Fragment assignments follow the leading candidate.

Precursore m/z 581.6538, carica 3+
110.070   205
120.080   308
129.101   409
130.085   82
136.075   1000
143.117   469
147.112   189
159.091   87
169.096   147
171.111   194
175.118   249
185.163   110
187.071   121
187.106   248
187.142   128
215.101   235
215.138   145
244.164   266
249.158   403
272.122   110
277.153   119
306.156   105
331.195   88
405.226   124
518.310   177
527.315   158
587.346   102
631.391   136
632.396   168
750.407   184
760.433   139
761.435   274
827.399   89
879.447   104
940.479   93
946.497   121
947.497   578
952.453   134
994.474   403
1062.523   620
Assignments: none
Peptide call: unidentified

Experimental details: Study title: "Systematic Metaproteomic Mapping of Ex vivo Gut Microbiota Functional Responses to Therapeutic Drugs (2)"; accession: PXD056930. Sample details: organism: human gut metagenome; material: feces (ex vivo cultured gut microbiota). enzyme=trypsin. Fragmentation was carried out by HCD, with Orbitrap Exploris 480 as the instrument.